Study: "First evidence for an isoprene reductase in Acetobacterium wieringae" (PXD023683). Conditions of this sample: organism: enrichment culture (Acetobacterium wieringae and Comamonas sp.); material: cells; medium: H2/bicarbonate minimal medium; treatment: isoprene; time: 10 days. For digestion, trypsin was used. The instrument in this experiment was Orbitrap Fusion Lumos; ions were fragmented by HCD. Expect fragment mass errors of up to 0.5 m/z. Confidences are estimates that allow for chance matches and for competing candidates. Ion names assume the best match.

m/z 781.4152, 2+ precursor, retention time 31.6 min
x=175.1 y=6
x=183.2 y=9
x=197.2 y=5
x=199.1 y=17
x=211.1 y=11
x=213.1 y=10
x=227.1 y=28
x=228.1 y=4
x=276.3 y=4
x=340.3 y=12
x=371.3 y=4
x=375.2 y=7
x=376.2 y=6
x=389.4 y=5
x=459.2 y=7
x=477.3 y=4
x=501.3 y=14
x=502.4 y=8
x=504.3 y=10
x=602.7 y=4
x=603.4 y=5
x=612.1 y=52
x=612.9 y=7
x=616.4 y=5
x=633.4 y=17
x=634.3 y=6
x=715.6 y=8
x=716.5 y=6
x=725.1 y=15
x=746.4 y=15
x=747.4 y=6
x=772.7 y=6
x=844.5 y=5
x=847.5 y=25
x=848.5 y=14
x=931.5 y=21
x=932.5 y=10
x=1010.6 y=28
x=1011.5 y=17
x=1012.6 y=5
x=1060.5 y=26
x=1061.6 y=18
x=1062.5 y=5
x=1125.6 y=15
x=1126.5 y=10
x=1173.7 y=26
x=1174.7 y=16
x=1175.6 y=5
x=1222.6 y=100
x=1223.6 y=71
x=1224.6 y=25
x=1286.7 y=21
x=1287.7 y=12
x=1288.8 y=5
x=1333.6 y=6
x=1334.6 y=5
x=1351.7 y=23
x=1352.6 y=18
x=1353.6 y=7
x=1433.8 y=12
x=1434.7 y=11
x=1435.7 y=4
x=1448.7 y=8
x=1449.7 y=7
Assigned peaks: 175.1: y1 +R; 501.3: y4 +QTP; 616.4: y5 +D; 715.6: y6 +V; 844.5: y7 +E; 931.5: y8 +S; 1060.5: y9 +E; 1173.7: y10 +L; 1286.7: y11 +L; 1433.8: y12 +F; 276.3: b2 +KF; 389.4: b3 +L; 502.4: b4 +L; 847.5: b7 +ESE; 371.3: b3-H2O; 603.4: a5; 848.5: b7 iso1; 932.5: y8 iso1; 1174.7: y10 iso1; 1287.7: y11 iso1; 1434.7: y12 iso1
Plausible peptides:
  KFLLESEVDQTPR (prob. 0.99)
Molecular formula: C69H112N18O23; Intensity explained: 29%; Bond coverage: 10 of 12; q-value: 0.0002; Measured neutral mass: 1560.816 Da